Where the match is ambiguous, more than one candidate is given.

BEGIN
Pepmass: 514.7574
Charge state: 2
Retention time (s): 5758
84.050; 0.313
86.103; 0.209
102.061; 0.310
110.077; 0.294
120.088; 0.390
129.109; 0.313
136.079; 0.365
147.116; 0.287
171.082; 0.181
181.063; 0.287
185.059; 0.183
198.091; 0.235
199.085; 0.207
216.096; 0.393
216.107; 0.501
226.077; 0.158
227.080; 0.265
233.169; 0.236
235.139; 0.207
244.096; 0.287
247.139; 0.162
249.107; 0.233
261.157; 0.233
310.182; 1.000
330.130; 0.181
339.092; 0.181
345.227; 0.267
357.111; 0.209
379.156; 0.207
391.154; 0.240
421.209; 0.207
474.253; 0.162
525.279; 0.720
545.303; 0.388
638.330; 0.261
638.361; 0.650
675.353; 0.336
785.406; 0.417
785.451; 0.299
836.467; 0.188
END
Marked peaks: 147.116 [y1], 310.182 [y2], 525.279 [y4], 638.361 [y5], 785.406 [y6], 244.096 [b2], 391.154 [b3], 421.209 [y3-NH3], 216.096 [a2], 136.079 [imm(Y)]
Possible peptides:
* NEFLSQYK (prob. 0.90)
PTMs: none
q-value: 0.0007
Precursor neutral mass: 1027.500 Da
Residues whose order the peaks leave open: N1-E2, S5-Q6

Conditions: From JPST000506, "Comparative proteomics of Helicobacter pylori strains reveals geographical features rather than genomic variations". Conditions of this sample: organism: Helicobacter pylori. The digest was prepared with trypsin.